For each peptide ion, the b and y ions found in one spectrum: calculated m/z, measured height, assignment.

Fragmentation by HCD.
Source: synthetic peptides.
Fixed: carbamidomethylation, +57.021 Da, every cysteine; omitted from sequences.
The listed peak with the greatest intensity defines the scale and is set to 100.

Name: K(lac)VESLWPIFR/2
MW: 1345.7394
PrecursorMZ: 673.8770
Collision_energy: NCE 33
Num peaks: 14
175.119 10 y(1)
300.192 20 b(2)
322.187 5 y(2)
429.234 11 b(3)
435.271 2 y(3)
516.266 3 b(4)
532.324 43 y(4)
629.350 1 b(5)
718.404 32 y(5)
815.430 1 b(6)
831.488 13 y(6)
918.520 37 y(7)
1047.562 100 y(8)
1146.631 19 y(9)

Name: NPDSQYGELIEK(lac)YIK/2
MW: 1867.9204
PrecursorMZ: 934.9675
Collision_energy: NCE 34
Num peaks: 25
147.113 33 y(1)
212.103 49 b(2)
260.197 24 y(2)
327.130 22 b(3)
414.162 32 b(4)
423.260 45 y(3)
542.221 15 b(5)
623.376 58 y(4)
705.284 5 b(6)
752.419 65 y(5)
762.305 4 b(7)
805.373 5 b(13)(2+)
861.915 5 b(14)(2+)
865.503 41 y(6)
877.946 4 y(14)(2+)
891.348 5 b(8)
978.587 36 y(7)
1004.432 6 b(9)
1107.630 18 y(8)
1164.651 100 y(9)
1246.559 8 b(11)
1327.714 67 y(10)
1455.773 13 y(11)
1542.805 23 y(12)
1657.832 14 y(13)

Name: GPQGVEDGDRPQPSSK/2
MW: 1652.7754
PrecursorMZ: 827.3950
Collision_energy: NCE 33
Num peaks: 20
147.113 14 y(1)
155.081 24 b(2)
234.145 27 y(2)
283.140 26 b(3)
340.162 30 b(4)
418.230 67 y(4)
439.230 21 b(5)
643.341 13 y(6)
683.299 30 b(7)
686.329 23 y(13)(2+)
798.884 24 y(15)(2+)
799.442 35 y(7)
971.490 100 y(9)
1011.449 24 b(10)
1086.517 56 y(10)
1215.560 96 y(11)
1236.560 34 b(12)
1314.628 22 y(12)
1371.650 95 y(13)
1499.708 17 y(14)

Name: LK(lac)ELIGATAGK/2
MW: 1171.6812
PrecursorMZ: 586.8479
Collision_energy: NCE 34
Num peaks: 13
147.113 100 y(1)
204.134 26 y(2)
275.171 24 y(3)
314.207 63 b(2)
376.219 24 y(4)
443.250 49 b(3)
447.256 11 y(5)
504.278 65 y(6)
556.334 9 b(4)
617.362 36 y(7)
730.446 40 y(8)
859.488 83 y(9)
1026.583 7 b(10)

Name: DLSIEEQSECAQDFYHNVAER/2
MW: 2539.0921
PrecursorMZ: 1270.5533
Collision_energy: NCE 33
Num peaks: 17
175.119 60 y(1)
229.118 48 b(2)
316.150 63 b(3)
375.199 56 y(3)
429.234 17 b(4)
474.267 36 y(4)
558.277 15 b(5)
588.310 54 y(5)
725.369 85 y(6)
888.432 38 y(7)
1035.501 100 y(8)
1150.528 48 y(9)
1278.586 36 y(10)
1349.623 43 y(11)
1509.654 37 y(12)
1638.697 18 y(13)
1725.729 26 y(14)

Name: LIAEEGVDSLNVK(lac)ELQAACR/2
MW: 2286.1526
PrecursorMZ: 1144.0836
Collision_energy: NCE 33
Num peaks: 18
175.119 64 y(1)
227.175 100 b(2)
298.213 66 b(3)
427.255 31 b(4)
556.298 20 b(5)
613.319 19 b(6)
630.822 12 y(10)(2+)
712.388 20 b(7)
785.404 13 b(14)(2+)
788.393 8 y(13)(2+)
827.415 19 b(8)
914.447 38 b(9)
1027.531 18 b(10)
1057.028 19 b(19)(2+)
1141.573 12 b(11)
1146.594 10 y(9)
1240.642 23 b(12)
1731.869 47 y(15)

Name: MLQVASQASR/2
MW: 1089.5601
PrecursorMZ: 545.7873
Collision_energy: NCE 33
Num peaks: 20
175.119 6 y(1)
245.132 20 b(2)
262.151 5 y(2)
274.643 2 y(5)(2+)
310.162 2 y(6)(2+)
333.188 11 y(3)
359.696 1 y(7)(2+)
373.190 33 b(3)
423.725 1 y(8)(2+)
461.247 10 y(4)
472.259 4 b(4)
480.267 1 y(9)(2+)
543.296 1 b(5)
548.279 42 y(5)
619.316 100 y(6)
718.384 87 y(7)
758.387 1 b(7)
829.424 18 b(8)
846.443 75 y(8)
959.527 9 y(9)

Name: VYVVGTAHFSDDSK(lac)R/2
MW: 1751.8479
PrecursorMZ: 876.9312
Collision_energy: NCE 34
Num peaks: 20
175.119 49 y(1)
263.139 100 b(2)
362.207 32 b(3)
462.267 34 y(3)
532.244 17 y(8)(2+)
577.294 29 y(4)
646.797 15 y(11)(2+)
692.321 4 y(5)
696.331 21 y(12)(2+)
745.865 12 y(13)(2+)
779.353 35 y(6)
827.397 8 y(14)(2+)
926.421 49 y(7)
974.509 4 b(9)
1063.480 45 y(8)
1134.517 30 y(9)
1235.565 14 y(10)
1292.587 79 y(11)
1391.655 35 y(12)
1490.723 16 y(13)

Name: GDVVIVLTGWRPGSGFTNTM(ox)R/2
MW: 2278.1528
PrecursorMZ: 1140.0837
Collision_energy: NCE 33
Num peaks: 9
173.056 10 b(2)
175.119 61 y(1)
272.124 80 b(3)
371.193 100 b(4)
484.277 66 b(5)
583.345 19 b(6)
1054.059 32 y(19)(2+)
1083.489 20 y(10)
1196.679 40 b(11)

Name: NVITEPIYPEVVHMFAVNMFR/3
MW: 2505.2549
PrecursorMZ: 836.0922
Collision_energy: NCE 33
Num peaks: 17
175.119 54 y(1)
214.119 92 b(2)
327.203 36 b(3)
428.250 9 b(4)
453.228 6 y(3)
788.892 52 y(13)(2+)
870.423 34 y(14)(2+)
884.445 24 y(7)
885.450 11 b(15)(2+)
975.492 23 y(16)(2+)
1015.485 34 y(8)
1152.544 57 y(9)
1251.613 27 y(10)
1350.681 18 y(11)
1479.724 10 y(12)
1576.776 100 y(13)
1739.840 21 y(14)

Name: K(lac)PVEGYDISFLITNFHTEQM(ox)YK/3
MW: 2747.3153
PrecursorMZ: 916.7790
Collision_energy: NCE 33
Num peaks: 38
147.113 23 y(1)
298.176 41 b(2)
310.176 20 y(2)
397.245 100 b(3)
457.212 3 y(3)
476.713 12 y(7)(2+)
526.287 32 b(4)
531.261 6 b(9)(2+)
550.247 8 y(8)(2+)
583.309 7 b(5)
585.270 11 y(4)
657.793 17 y(10)(2+)
714.313 16 y(5)
746.372 14 b(6)
768.403 6 b(13)(2+)
770.877 6 y(12)(2+)
815.360 32 y(6)
844.411 9 y(13)(2+)
861.399 36 b(7)
887.927 6 y(14)(2+)
944.469 6 y(15)(2+)
952.419 28 y(7)
974.483 16 b(8)
1001.983 8 y(16)(2+)
1061.515 21 b(9)
1083.514 9 y(17)(2+)
1099.488 19 y(8)
1112.025 13 y(18)(2+)
1176.546 7 y(19)(2+)
1208.583 29 b(10)
1213.531 22 y(9)
1274.607 5 y(21)(2+)
1314.578 48 y(10)
1321.667 15 b(11)
1427.662 25 y(11)
1540.746 8 y(12)
1687.815 6 y(13)
1774.847 7 y(14)

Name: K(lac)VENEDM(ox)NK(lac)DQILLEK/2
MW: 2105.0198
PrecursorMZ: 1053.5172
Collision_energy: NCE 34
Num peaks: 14
147.113 67 y(1)
276.155 44 y(2)
300.192 74 b(2)
389.239 79 y(3)
429.234 57 b(3)
502.324 100 y(4)
543.277 16 b(4)
615.408 22 y(5)
672.320 15 b(5)
743.466 18 y(6)
787.347 12 b(6)
858.493 38 y(7)
1058.609 12 y(8)
1172.652 14 y(9)

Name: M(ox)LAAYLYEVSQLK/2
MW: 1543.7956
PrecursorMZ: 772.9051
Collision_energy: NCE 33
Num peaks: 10
147.113 100 y(1)
260.197 29 y(2)
261.127 99 b(2)
332.164 73 b(3)
403.201 20 b(4)
475.287 35 y(4)
866.462 40 y(7)
979.546 44 y(8)
1142.609 25 y(9)
1284.683 26 y(11)